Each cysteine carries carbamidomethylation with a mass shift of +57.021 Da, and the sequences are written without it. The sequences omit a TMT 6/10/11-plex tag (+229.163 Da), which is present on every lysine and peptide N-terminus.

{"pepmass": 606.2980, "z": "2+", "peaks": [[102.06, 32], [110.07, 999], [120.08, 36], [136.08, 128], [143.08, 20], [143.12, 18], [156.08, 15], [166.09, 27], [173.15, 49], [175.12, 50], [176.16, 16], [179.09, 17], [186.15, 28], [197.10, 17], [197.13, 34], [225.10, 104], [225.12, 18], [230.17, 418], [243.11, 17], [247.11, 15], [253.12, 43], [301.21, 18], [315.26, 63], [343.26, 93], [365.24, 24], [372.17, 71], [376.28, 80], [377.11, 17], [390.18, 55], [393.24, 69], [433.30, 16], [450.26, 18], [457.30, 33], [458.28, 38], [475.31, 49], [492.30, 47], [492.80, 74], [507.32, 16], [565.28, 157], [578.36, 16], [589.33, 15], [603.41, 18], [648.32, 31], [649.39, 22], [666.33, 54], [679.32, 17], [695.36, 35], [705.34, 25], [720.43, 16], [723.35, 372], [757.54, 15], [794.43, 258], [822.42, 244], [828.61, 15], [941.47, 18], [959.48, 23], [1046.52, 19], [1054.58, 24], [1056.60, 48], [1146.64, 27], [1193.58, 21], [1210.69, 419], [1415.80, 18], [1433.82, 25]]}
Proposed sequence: YGDTGVHSF
Probability correct: 99%
Modifications: only the fixed ones
Monoisotopic mass: 1210.5821 Da
Error: -0.6 ppm
Intensity explained: 67%
Protein: DUF2950 domain-containing protein (H16_B2075, Q0JZG7)
Observed mass: 1210.581 Da
Peptide ends: one end was not made by the enzyme
Order taken from the database: none
Peak labels: 166.09 y1; 253.12 y2; 390.18 y3; 393.24 b1; 450.26 b2; 565.28 b3; 666.33 b4; 723.35 b5; 822.42 b6; 959.48 b7; 1046.52 b8; 372.17 y3-H2O; 648.32 b4-H2O; 705.34 b5-H2O; 941.47 b7-H2O; 365.24 a1; 695.36 a5; 794.43 a6; 197.10 internal-HS-CO; 225.10 internal-HS; 110.07 immonium H; 120.08 immonium F; 136.08 immonium Y; 230.17 tag ion

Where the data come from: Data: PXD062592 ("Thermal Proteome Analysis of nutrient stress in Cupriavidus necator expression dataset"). The material is from Cupriavidus necator H16. Experimental condition: strain: H16; material: cells. Enzymatic digestion was performed using trypsin. The peptides were measured on Q Exactive. Note that fragments of known charge are reported as if singly charged.